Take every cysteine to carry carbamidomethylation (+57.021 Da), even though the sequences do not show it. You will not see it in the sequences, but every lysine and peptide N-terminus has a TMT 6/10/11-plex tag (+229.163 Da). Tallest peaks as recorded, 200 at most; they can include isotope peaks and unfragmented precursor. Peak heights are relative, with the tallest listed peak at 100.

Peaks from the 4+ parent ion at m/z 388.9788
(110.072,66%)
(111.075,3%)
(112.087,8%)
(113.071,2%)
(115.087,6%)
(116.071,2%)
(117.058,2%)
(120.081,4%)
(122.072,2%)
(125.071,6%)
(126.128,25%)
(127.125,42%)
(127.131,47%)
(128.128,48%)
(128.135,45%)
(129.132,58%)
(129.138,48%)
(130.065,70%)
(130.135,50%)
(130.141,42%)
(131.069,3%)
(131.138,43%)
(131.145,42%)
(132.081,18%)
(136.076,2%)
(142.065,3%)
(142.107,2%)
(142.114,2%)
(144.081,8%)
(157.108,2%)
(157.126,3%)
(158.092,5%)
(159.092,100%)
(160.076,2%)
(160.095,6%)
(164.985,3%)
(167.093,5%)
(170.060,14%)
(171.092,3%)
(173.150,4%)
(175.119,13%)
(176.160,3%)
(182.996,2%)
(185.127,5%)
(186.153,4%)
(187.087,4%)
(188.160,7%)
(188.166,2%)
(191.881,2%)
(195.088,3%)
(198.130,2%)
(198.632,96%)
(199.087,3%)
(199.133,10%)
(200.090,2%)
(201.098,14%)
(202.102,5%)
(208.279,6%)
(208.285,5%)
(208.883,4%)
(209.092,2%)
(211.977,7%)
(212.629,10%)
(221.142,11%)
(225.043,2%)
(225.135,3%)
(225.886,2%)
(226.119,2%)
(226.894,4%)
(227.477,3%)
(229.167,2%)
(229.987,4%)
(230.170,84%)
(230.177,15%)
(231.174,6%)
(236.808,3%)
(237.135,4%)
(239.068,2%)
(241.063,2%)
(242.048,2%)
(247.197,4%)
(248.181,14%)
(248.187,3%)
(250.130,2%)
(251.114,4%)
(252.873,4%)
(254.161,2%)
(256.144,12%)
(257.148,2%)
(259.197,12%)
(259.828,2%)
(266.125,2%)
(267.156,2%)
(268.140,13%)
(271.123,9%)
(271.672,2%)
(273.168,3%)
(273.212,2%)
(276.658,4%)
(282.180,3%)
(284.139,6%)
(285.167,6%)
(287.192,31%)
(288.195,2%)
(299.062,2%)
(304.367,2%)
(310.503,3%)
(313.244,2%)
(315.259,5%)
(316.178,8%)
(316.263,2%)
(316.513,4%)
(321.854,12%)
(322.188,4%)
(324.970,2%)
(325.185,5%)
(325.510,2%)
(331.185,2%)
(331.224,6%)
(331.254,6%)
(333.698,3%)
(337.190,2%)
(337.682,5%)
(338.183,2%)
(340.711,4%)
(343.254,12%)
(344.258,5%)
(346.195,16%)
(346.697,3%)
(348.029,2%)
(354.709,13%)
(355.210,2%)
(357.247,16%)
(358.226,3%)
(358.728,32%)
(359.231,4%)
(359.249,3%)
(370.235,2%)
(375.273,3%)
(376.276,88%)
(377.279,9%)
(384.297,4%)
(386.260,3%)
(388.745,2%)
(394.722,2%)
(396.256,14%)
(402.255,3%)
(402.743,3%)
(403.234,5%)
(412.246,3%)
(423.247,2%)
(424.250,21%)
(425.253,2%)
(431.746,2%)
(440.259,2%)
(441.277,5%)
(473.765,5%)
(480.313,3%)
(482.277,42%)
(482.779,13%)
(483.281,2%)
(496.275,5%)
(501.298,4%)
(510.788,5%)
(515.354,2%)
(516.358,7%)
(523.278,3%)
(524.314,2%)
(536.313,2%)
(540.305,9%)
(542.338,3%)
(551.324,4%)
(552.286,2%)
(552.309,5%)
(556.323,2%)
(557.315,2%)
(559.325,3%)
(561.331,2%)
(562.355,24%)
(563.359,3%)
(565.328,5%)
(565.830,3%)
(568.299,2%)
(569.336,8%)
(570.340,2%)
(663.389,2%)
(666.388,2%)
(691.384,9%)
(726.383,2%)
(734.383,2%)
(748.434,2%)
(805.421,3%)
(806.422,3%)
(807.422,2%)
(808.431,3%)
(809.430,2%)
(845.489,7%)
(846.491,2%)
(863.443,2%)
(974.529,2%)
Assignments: [(376.28, "y1+ +K"), (562.36, "y2+ +W"), (748.43, "y3+ +W"), (845.49, "y4+ +P"), (423.25, "y4++"), (501.30, "y5++ +R"), (565.33, "y6++ +Q"), (287.19, "b1+ +G"), (424.25, "b2+ +H"), (212.63, "b2++"), (552.31, "b3+ +Q"), (276.66, "b3++"), (354.71, "b4++ +R"), (236.81, "b4+++"), (403.23, "b5++ +P"), (496.28, "b6++ +W"), (331.19, "b6+++"), (359.25, "y1-NH3+"), (273.17, "y2-NH3++"), (691.38, "b4-NH3+"), (346.20, "b4-NH3++"), (394.72, "b5-NH3++"), (259.20, "a1+"), (396.26, "a2+"), (524.31, "a3+"), (254.16, "int RP"), (256.14, "int PW-CO"), (266.13, "int HQ"), (284.14, "int PW"), (285.17, "int QR"), (568.30, "int QRPW"), (110.07, "Imm-H"), (112.09, "Imm-R-NH3"), (159.09, "Imm-W"), (230.17, "intact tag"), (126.13, "tag reporter"), (127.13, "tag reporter"), (127.13, "tag reporter"), (128.13, "tag reporter"), (128.14, "tag reporter"), (129.13, "tag reporter"), (129.14, "tag reporter"), (130.14, "tag reporter"), (130.14, "tag reporter"), (131.14, "tag reporter"), (131.15, "tag reporter"), (111.08, "Imm-H isotope"), (160.10, "Imm-W isotope"), (231.17, "intact tag isotope"), (257.15, "int PW-CO isotope"), (288.20, "b1+ isotope"), (346.70, "b4-NH3++ isotope"), (355.21, "b4++ isotope"), (377.28, "y1+ isotope"), (425.25, "b2+ isotope"), (563.36, "y2+ isotope"), (565.83, "y6++ isotope"), (846.49, "y4+ isotope")]
Suggested sequence: GHQRPWWK
Probability: 0.99
Precursor mass error: +2.1 ppm
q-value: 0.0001
Taxon: Homo sapiens
Order not fixed by the main ion series: none

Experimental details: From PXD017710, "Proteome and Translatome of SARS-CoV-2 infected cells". The sample originates from Homo sapiens. Methanol/chloroform precipitation, urea lysis, LysC/trypsin digestion, C18 SepPak desalting, TMT labelling, pooling, high-pH reversed-phase fractionation (8 fractions); Q Exactive HF. Sample conditions: run type: fraction series; material: cells; fraction: 8. Proteolytic enzyme: trypsin. The instrument in this experiment was Q Exactive HF; ions were fragmented by HCD.